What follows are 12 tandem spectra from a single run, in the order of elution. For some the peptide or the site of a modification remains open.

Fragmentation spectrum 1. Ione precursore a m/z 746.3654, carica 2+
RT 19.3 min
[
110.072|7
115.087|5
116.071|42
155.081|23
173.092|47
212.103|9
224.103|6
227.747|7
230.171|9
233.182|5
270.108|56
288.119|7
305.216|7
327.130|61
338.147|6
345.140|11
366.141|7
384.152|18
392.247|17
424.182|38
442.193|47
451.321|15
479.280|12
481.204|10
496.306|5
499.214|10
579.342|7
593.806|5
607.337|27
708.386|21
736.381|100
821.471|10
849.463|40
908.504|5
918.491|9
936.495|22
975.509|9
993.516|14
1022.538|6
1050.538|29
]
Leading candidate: [TMTpro]-SSQELSGGPGDGP [0.99]
Error: -0.7 ppm
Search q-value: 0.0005
Neutral mass: 1490.716 Da
Ion assignments:
[
110.072|7 = ?
115.087|5 = ?
116.071|42 = y1
155.081|23 = y2-H2O
173.092|47 = y2
212.103|9 = int GGP
224.103|6 = ?
227.747|7 = ?
230.171|9 = ?
233.182|5 = ?
270.108|56 = y3-H2O
288.119|7 = y3
305.216|7 = whole tag
327.130|61 = y4-H2O
338.147|6 = ?
345.140|11 = y4
366.141|7 = ?
384.152|18 = ?
392.247|17 = b1
424.182|38 = y5-H2O
442.193|47 = y5
451.321|15 = ?
479.280|12 = b2
481.204|10 = y6-H2O
496.306|5 = ?
499.214|10 = y6
579.342|7 = a3
593.806|5 = ?
607.337|27 = b3
708.386|21 = a4
736.381|100 = b4
821.471|10 = a5
849.463|40 = b5
908.504|5 = a6
918.491|9 = b6-H2O
936.495|22 = b6
975.509|9 = b7-H2O
993.516|14 = b7
1022.538|6 = a8
1050.538|29 = b8
]

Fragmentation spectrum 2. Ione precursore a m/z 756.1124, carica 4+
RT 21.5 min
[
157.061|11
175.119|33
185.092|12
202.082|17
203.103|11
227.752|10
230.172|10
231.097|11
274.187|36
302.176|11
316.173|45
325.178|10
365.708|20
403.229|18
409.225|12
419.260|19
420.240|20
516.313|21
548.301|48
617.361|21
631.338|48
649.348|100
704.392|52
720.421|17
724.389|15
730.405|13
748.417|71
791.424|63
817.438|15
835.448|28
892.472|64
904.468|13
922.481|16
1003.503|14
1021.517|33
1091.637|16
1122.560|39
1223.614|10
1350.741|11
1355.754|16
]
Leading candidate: [TMTpro]-NETVSSNSSNNTGNSTTETSSTLEVR as its M+1 isotope [0.90]
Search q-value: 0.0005
Neutral mass: 3020.420 Da (M+1 peak)
Ion assignments:
[
157.061|11 = ?
175.119|33 = y1
185.092|12 = int TT-H2O
202.082|17 = int SN
203.103|11 = int TT
227.752|10 = ?
230.172|10 = ?
231.097|11 = int ET
274.187|36 = y2
302.176|11 = ?
316.173|45 = ?
325.178|10 = ?
365.708|20 = ?
403.229|18 = y3
409.225|12 = ?
419.260|19 = b1
420.240|20 = ?
516.313|21 = y4
548.301|48 = b2
617.361|21 = y5
631.338|48 = b3-H2O
649.348|100 = b3
704.392|52 = y6
720.421|17 = a4
724.389|15 = ?
730.405|13 = b4-H2O
748.417|71 = b4
791.424|63 = y7
817.438|15 = b5-H2O
835.448|28 = b5
892.472|64 = y8
904.468|13 = b6-H2O
922.481|16 = b6
1003.503|14 = y9-H2O
1021.517|33 = y9
1091.637|16 = ?
1122.560|39 = y10
1223.614|10 = y11
1350.741|11 = ?
1355.754|16 = ?
]

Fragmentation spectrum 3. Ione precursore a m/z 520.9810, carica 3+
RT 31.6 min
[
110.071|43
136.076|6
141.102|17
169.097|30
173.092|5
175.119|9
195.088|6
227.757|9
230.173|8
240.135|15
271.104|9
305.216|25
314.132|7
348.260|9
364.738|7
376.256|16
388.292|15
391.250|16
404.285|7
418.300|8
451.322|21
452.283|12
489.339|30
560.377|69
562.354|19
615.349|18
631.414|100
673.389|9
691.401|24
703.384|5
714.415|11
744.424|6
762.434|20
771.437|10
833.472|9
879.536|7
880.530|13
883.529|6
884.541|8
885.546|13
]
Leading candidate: [TMTpro]-ALAAPAAEE[Dehydrated]K[TMTpro] [0.80]; or [TMTpro]-ALAAPAAE[Dehydrated]EK[TMTpro] [0.10]
Neutral mass: 1559.921 Da
Ion assignments for the leading candidate:
[
110.071|43 = ?
136.076|6 = ?
141.102|17 = int AP-CO
169.097|30 = int AP
173.092|5 = ?
175.119|9 = ?
195.088|6 = ?
227.757|9 = ?
230.173|8 = ?
240.135|15 = int AAP
271.104|9 = ?
305.216|25 = whole tag
314.132|7 = ?
348.260|9 = a1
364.738|7 = ?
376.256|16 = b1
388.292|15 = ?
391.250|16 = ?
404.285|7 = ?
418.300|8 = ?
451.322|21 = y1
452.283|12 = ?
489.339|30 = b2
560.377|69 = b3
562.354|19 = y2
615.349|18 = ?
631.414|100 = b4
673.389|9 = y3-H2O
691.401|24 = y3
703.384|5 = ?
714.415|11 = ?
744.424|6 = y4-H2O
762.434|20 = y4
771.437|10 = ?
833.472|9 = y5
879.536|7 = ?
880.530|13 = ?
883.529|6 = ?
884.541|8 = ?
885.546|13 = ?
]

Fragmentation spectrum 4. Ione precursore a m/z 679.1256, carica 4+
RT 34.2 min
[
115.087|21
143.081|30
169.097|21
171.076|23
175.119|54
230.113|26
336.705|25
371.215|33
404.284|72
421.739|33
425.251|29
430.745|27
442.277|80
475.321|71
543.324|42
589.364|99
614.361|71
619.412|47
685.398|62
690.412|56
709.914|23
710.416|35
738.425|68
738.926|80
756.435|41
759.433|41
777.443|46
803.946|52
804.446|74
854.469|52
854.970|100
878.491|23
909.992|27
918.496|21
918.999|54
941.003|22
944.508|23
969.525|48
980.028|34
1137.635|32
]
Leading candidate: [TMTpro]-VANTSTQTMGPR[Dimethyl]PAAAAAAATPAVR [0.85]
Error: +2.5 ppm
Neutral mass: 2712.473 Da
Ion assignments:
[
115.087|21 = int AA-CO
143.081|30 = int AA
169.097|21 = int PA
171.076|23 = ?
175.119|54 = y1
230.113|26 = int TQ
336.705|25 = ?
371.215|33 = ?
404.284|72 = b1
421.739|33 = ?
425.251|29 = y4-NH3
430.745|27 = ?
442.277|80 = y4
475.321|71 = b2
543.324|42 = y5
589.364|99 = b3
614.361|71 = y6
619.412|47 = ?
685.398|62 = y7
690.412|56 = b4
709.914|23 = y15++
710.416|35 = y15++ M+1
738.425|68 = y16++
738.926|80 = y16++ M+1
756.435|41 = y8
759.433|41 = b5-H2O
777.443|46 = b5
803.946|52 = y17++
804.446|74 = y17++ M+1
854.469|52 = y18++
854.970|100 = y18++ M+1
878.491|23 = b6
909.992|27 = y19-NH3++
918.496|21 = y19++
918.999|54 = ?
941.003|22 = ?
944.508|23 = ?
969.525|48 = ?
980.028|34 = ?
1137.635|32 = y13
]

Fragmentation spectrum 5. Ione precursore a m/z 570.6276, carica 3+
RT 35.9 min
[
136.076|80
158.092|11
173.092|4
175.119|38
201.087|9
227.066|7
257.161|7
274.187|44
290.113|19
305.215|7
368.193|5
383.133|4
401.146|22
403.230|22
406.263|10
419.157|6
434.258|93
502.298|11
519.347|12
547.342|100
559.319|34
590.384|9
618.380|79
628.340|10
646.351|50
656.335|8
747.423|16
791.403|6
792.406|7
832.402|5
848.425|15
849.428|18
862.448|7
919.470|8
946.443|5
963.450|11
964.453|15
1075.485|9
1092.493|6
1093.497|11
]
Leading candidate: [TMTpro]-ELAEDGYS[Dehydrated]GVEVR [0.50]
Neutral mass: 1708.861 Da
Ion assignments:
[
136.076|80 = imm(Y)
158.092|11 = y1-NH3
173.092|4 = int AE-CO
175.119|38 = y1
201.087|9 = int AE
227.066|7 = ?
257.161|7 = y2-NH3
274.187|44 = y2
290.113|19 = int GYS[Dehydrated]
305.215|7 = whole tag
368.193|5 = ?
383.133|4 = ?
401.146|22 = ?
403.230|22 = y3
406.263|10 = a1
419.157|6 = ?
434.258|93 = b1
502.298|11 = y4
519.347|12 = a2
547.342|100 = b2
559.319|34 = y5
590.384|9 = a3
618.380|79 = b3
628.340|10 = y6
646.351|50 = ?
656.335|8 = ?
747.423|16 = b4
791.403|6 = y7
792.406|7 = ?
832.402|5 = ?
848.425|15 = y8
849.428|18 = ?
862.448|7 = b5
919.470|8 = b6
946.443|5 = ?
963.450|11 = y9
964.453|15 = ?
1075.485|9 = ?
1092.493|6 = y10
1093.497|11 = ?
]

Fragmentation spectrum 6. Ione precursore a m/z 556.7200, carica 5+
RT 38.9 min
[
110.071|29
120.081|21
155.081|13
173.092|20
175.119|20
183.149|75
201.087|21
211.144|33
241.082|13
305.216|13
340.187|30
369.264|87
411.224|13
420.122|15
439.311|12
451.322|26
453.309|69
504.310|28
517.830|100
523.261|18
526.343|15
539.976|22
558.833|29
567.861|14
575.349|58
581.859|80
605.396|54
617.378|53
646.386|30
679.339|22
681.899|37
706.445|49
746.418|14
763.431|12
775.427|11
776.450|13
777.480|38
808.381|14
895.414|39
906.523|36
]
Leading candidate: [TMTpro]-K[TMTpro]PAEQAEETAPIEATAT[Dehydrated]K[TMTpro] [0.85]
Error: +1.8 ppm
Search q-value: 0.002
Neutral mass: 2778.564 Da
Ion assignments:
[
110.071|29 = ?
120.081|21 = ?
155.081|13 = int AT[Dehydrated]
173.092|20 = int TA
175.119|20 = ?
183.149|75 = int PI-CO
201.087|21 = int AE
211.144|33 = int PI
241.082|13 = ?
305.216|13 = whole tag
340.187|30 = int PIE
369.264|87 = b1++
411.224|13 = int APIE
420.122|15 = ?
439.311|12 = ?
451.322|26 = y1
453.309|69 = b3++
504.310|28 = ?
517.830|100 = b4++
523.261|18 = ?
526.343|15 = ?
539.976|22 = ?
558.833|29 = y8++
567.861|14 = ?
575.349|58 = ?
581.859|80 = b5++
605.396|54 = y3
617.378|53 = b6++
646.386|30 = ?
679.339|22 = ?
681.899|37 = b7++
706.445|49 = y4
746.418|14 = b8++
763.431|12 = ?
775.427|11 = ?
776.450|13 = ?
777.480|38 = y5
808.381|14 = ?
895.414|39 = ?
906.523|36 = y6
]

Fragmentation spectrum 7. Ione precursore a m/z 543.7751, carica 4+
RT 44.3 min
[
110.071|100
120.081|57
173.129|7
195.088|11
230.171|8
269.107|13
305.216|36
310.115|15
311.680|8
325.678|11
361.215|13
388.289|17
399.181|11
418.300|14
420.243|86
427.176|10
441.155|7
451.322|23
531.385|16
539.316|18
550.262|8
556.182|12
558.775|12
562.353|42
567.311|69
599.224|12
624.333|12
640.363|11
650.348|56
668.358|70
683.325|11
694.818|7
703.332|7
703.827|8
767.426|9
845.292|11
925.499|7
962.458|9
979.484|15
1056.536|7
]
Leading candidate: [TMTpro]-DFTVSAMHGDMD[Dehydrated]QK[TMTpro] [0.75]; or [TMTpro]-DFTVSAMHGD[Dehydrated]MDQK[TMTpro] [0.15]
Neutral mass: 2171.071 Da
Ion assignments for the leading candidate:
[
110.071|100 = imm(H)
120.081|57 = imm(F)
173.129|7 = ?
195.088|11 = int HG
230.171|8 = ?
269.107|13 = int MH
305.216|36 = whole tag
310.115|15 = int HGD
311.680|8 = ?
325.678|11 = ?
361.215|13 = ?
388.289|17 = ?
399.181|11 = ?
418.300|14 = ?
420.243|86 = b1
427.176|10 = int SAMH
441.155|7 = int MHGD
451.322|23 = y1
531.385|16 = ?
539.316|18 = a2
550.262|8 = y7-NH3++
556.182|12 = ?
558.775|12 = y7++
562.353|42 = y2-NH3
567.311|69 = b2
599.224|12 = ?
624.333|12 = ?
640.363|11 = a3
650.348|56 = b3-H2O
668.358|70 = b3
683.325|11 = b10++
694.818|7 = y10-NH3++
703.332|7 = y10++
703.827|8 = y10++ M+1
767.426|9 = b4
845.292|11 = ?
925.499|7 = b6
962.458|9 = y6-NH3
979.484|15 = y6
1056.536|7 = b7
]

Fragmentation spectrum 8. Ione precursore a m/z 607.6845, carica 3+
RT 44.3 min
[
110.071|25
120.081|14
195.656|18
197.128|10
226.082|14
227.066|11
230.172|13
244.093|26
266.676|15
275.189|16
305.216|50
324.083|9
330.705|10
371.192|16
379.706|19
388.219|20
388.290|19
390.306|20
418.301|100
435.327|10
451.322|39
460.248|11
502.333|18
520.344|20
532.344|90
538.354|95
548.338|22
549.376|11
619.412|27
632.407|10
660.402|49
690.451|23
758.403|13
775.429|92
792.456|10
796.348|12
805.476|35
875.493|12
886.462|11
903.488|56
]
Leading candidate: [TMTpro]-LNQDQLDAVS[Dehydrated]K[TMTpro] [0.80]
Neutral mass: 1820.032 Da
Ion assignments:
[
110.071|25 = ?
120.081|14 = ?
195.656|18 = ?
197.128|10 = ?
226.082|14 = ?
227.066|11 = ?
230.172|13 = ?
244.093|26 = int QD
266.676|15 = ?
275.189|16 = ?
305.216|50 = whole tag
324.083|9 = ?
330.705|10 = ?
371.192|16 = ?
379.706|19 = ?
388.219|20 = ?
388.290|19 = ?
390.306|20 = a1
418.301|100 = b1
435.327|10 = ?
451.322|39 = y1
460.248|11 = ?
502.333|18 = y2-H2O
520.344|20 = y2
532.344|90 = b2
538.354|95 = ?
548.338|22 = ?
549.376|11 = ?
619.412|27 = y3
632.407|10 = a3
660.402|49 = b3
690.451|23 = y4
758.403|13 = b4-NH3
775.429|92 = b4
792.456|10 = ?
796.348|12 = ?
805.476|35 = y5
875.493|12 = a5
886.462|11 = b5-NH3
903.488|56 = b5
]

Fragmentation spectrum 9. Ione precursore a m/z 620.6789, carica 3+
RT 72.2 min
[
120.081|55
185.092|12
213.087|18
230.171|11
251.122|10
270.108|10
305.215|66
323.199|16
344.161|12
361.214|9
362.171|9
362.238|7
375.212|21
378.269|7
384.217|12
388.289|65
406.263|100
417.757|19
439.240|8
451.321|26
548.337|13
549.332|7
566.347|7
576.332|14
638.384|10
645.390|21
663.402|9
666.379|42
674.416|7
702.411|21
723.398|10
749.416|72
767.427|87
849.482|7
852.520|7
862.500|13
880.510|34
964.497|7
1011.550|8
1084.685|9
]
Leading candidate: unknown
Neutral mass: 1859.015 Da

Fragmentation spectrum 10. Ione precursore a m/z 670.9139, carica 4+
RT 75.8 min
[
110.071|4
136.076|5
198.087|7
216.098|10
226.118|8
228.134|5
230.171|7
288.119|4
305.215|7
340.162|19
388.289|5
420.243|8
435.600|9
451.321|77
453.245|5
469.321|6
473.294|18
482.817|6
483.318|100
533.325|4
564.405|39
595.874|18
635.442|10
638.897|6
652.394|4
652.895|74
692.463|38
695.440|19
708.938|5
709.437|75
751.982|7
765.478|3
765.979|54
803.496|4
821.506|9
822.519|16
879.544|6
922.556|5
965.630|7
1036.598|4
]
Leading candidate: [TMTpro]-DLK[TMTpro]PQNLLINTEGAIK[TMTpro] as its M+1 isotope [0.99]
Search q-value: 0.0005
Neutral mass: 2679.626 Da (M+1 peak)
Ion assignments:
[
110.071|4 = ?
136.076|5 = ?
198.087|7 = int NT-H2O
216.098|10 = int NT
226.118|8 = int PQ
228.134|5 = int NL
230.171|7 = ?
288.119|4 = int TEG
305.215|7 = whole tag
340.162|19 = int PQN
388.289|5 = ?
420.243|8 = b1
435.600|9 = ?
451.321|77 = y1
453.245|5 = int PQNL
469.321|6 = ?
473.294|18 = ?
482.817|6 = ?
483.318|100 = b3++
533.325|4 = b2
564.405|39 = y2
595.874|18 = b5++
635.442|10 = y3
638.897|6 = ?
652.394|4 = ?
652.895|74 = b6++
692.463|38 = y4
695.440|19 = ?
708.938|5 = ?
709.437|75 = b7++
751.982|7 = ?
765.478|3 = ?
765.979|54 = b8++
803.496|4 = y5-H2O
821.506|9 = y5
822.519|16 = b9++
879.544|6 = b10++
922.556|5 = y6
965.630|7 = b3
1036.598|4 = y7
]

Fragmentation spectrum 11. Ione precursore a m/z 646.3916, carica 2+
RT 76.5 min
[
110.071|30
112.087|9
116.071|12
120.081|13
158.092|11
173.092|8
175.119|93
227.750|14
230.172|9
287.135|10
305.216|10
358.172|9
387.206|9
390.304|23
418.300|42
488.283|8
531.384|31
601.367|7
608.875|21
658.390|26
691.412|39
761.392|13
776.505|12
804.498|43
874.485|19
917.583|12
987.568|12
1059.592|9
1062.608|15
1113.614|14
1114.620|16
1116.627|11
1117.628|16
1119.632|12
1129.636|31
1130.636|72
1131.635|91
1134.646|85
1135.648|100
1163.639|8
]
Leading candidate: [TMTpro]-LLCGLLAER [0.99]
Error: +2.5 ppm
Neutral mass: 1290.769 Da
Ion assignments:
[
110.071|30 = ?
112.087|9 = imm(R-NH3)
116.071|12 = ?
120.081|13 = ?
158.092|11 = y1-NH3
173.092|8 = ?
175.119|93 = y1
227.750|14 = ?
230.172|9 = ?
287.135|10 = y2-NH3
305.216|10 = whole tag
358.172|9 = y3-NH3
387.206|9 = int LCGL
390.304|23 = a1
418.300|42 = b1
488.283|8 = y4
531.384|31 = b2
601.367|7 = y5
608.875|21 = ?
658.390|26 = y6
691.412|39 = b4
761.392|13 = y7
776.505|12 = a5
804.498|43 = b5
874.485|19 = y8
917.583|12 = b6
987.568|12 = ?
1059.592|9 = ?
1062.608|15 = ?
1113.614|14 = ?
1114.620|16 = ?
1116.627|11 = ?
1117.628|16 = ?
1119.632|12 = ?
1129.636|31 = ?
1130.636|72 = ?
1131.635|91 = ?
1134.646|85 = ?
1135.648|100 = ?
1163.639|8 = ?
]

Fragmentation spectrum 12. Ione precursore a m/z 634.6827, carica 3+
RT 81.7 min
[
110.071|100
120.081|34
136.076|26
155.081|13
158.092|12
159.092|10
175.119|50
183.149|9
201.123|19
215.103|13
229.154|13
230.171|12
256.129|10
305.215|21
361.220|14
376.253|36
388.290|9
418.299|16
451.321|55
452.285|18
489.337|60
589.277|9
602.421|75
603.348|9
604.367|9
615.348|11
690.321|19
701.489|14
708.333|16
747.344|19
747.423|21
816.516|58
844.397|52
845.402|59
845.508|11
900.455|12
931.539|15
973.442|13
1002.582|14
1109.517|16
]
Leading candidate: [TMTpro]-AILVDLEPGTMD[Dehydrated]SVR [0.70]; or [TMTpro]-AILVDLEPGT[Dehydrated]MDSVR [0.15]
Neutral mass: 1901.026 Da
Ion assignments for the leading candidate:
[
110.071|100 = ?
120.081|34 = ?
136.076|26 = ?
155.081|13 = int PG
158.092|12 = y1-NH3
159.092|10 = ?
175.119|50 = y1
183.149|9 = ?
201.123|19 = ?
215.103|13 = int VD
229.154|13 = ?
230.171|12 = ?
256.129|10 = int PGT
305.215|21 = whole tag
361.220|14 = y3
376.253|36 = b1
388.290|9 = ?
418.299|16 = ?
451.321|55 = ?
452.285|18 = ?
489.337|60 = b2
589.277|9 = y5
602.421|75 = b3
603.348|9 = ?
604.367|9 = ?
615.348|11 = ?
690.321|19 = y6
701.489|14 = b4
708.333|16 = ?
747.344|19 = y7
747.423|21 = ?
816.516|58 = b5
844.397|52 = y8
845.402|59 = ?
845.508|11 = ?
900.455|12 = ?
931.539|15 = ?
973.442|13 = y9
1002.582|14 = ?
1109.517|16 = ?
]

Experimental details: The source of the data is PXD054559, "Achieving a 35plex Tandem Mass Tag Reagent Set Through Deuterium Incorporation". The sample comes from Homo sapiens. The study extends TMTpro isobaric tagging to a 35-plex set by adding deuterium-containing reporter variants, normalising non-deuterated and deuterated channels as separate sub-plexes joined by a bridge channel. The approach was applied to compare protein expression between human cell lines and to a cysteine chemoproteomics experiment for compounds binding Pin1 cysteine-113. The peptides result from digestion with trypsin. Peptide fragmentation: HCD.